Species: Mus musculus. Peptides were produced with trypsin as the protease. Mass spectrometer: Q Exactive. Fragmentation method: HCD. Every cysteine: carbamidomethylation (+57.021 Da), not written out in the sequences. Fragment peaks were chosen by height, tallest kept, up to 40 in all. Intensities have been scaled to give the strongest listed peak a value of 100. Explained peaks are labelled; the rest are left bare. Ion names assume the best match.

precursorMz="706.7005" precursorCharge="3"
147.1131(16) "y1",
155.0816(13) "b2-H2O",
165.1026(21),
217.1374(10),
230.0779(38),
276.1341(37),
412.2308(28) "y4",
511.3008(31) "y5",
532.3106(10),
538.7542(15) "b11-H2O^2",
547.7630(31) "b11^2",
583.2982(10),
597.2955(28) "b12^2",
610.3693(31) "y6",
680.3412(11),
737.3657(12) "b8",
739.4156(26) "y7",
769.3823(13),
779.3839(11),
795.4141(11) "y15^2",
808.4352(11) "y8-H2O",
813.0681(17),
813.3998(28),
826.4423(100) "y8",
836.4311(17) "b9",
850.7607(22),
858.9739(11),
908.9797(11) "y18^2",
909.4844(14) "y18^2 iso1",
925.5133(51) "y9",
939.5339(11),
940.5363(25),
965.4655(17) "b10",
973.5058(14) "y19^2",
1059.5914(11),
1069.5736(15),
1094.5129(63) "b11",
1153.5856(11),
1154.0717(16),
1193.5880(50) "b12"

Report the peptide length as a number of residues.
Number of residues: 21.

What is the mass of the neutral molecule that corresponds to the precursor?
2117.080 Da, obtained as 3 × (m/z − 1.00728).

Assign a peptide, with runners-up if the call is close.
1. ATEGAVHAVEEVVSEVVGHAK: 0.99

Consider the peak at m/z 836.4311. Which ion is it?
You are looking at b9 at m/z 836.4311, which corresponds to the first 9 residues (ATEGAVHAV), charge 1+.

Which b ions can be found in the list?
b8, b9, b10, b11 and b12.

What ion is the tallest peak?
The m/z 826.4423 peak is y8, meaning the last 8 residues (SEVVGHAK), charge 1+.